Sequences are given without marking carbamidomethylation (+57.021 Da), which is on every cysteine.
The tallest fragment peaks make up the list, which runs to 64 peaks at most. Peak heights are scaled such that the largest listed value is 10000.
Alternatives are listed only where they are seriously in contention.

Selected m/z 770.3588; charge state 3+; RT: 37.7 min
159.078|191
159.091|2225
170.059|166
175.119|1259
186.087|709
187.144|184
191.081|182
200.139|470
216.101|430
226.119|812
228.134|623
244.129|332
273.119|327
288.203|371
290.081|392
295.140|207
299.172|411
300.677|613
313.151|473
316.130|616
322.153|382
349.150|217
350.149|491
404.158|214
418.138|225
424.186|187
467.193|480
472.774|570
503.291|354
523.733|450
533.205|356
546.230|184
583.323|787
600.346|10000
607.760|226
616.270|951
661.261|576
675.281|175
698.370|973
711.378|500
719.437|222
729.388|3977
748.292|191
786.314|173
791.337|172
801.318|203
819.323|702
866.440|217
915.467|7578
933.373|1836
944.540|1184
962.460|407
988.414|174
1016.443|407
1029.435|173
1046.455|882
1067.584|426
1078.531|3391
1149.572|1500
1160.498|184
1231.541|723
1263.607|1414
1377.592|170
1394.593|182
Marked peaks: 175.12 -> y(1) +R | 288.20 -> y(2) +L | 503.29 -> y(4) +NT | 600.35 -> y(5) +P | 300.68 -> y(5)++ | 729.39 -> y(6) +E | 915.47 -> y(7) +W | 1078.53 -> y(8) +Y | 1149.57 -> y(9) +A | 1263.61 -> y(10) +N | 244.13 -> b(2) +DK | 404.16 -> b(3) +C | 533.21 -> b(4) +E | 661.26 -> b(5) +Q | 748.29 -> b(6) +S | 819.32 -> b(7) +A | 933.37 -> b(8) +N | 467.19 -> b(8)++ | 1046.46 -> b(9) +L | 523.73 -> b(9)++ | 1160.50 -> b(10) +N | 1231.54 -> b(11) +A | 616.27 -> b(11)++ | 1394.59 -> b(12) +Y | 583.32 -> y(5)-NH3 | 711.38 -> y(6)-H2O | 226.12 -> b(2)-H2O | 801.32 -> b(7)-H2O | 1029.44 -> b(9)-NH3 | 607.76 -> b(11)-NH3++ | 791.34 -> a(7) | 159.08 -> internal SA | 186.09 -> internal AN | 200.14 -> internal NL-CO | 228.13 -> internal NL | 273.12 -> internal SAN | 290.08 -> internal CE | 295.14 -> internal PNT-H2O | 299.17 -> internal ANL | 313.15 -> internal PNT | 316.13 -> internal WE | 322.15 -> internal YW-CO | 349.15 -> internal NAY | 350.15 -> internal YW | 418.14 -> internal CEQ | 546.23 -> internal KCEQ | 159.09 -> imm. W
Leading candidate: DKCEQSANLNAYWEPNTLR (0.99)
PTMs: only the fixed ones; Elemental formula: C98H149N29O34S; Precursor mass error: +0.1 ppm; Matched intensity: 89%; Backbone bonds with an ion: 16 of 18; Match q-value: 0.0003; Order not shown by the fragments: D1-K2, N16-T17

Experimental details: Protease for the digest: trypsin. The technique used to fragment the peptides was HCD.